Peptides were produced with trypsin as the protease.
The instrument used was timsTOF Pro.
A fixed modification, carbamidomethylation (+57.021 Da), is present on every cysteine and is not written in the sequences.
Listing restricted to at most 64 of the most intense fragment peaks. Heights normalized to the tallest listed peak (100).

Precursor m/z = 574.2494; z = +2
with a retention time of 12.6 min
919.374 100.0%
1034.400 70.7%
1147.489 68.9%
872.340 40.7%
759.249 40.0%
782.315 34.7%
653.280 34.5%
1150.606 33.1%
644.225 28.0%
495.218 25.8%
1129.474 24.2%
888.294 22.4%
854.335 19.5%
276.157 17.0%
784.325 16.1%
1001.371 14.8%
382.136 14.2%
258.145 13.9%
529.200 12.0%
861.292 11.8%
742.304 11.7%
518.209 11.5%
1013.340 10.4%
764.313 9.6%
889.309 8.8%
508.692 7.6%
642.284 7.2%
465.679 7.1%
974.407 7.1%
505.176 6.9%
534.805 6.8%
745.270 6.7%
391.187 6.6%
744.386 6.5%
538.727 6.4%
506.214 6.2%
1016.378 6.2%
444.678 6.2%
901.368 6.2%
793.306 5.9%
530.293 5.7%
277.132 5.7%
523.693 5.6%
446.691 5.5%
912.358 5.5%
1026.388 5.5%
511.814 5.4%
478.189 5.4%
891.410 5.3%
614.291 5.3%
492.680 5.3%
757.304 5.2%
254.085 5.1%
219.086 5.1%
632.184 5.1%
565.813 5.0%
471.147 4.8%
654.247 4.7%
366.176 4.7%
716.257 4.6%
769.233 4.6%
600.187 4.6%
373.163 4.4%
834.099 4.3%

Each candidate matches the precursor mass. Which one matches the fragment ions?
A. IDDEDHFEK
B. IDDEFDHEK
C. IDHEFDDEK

C.

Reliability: 99%
Fragment ions: 258.145: y2-H2O, 276.157: y2, 366.176: b3, 382.136: int DHE, 391.187: y3, 495.218: b4, 506.214: y4, 508.692: y8-H2O 2+, 529.200: int DHEF, 614.291: a5, 642.284: b5, 653.280: y5, 757.304: b6, 764.313: y6-H2O, 782.315: y6, 854.335: b7-H2O, 872.340: b7, 901.368: y7-H2O, 919.374: y7, 1001.371: b8, 1016.378: y8-H2O, 1034.400: y8, 1147.489: prec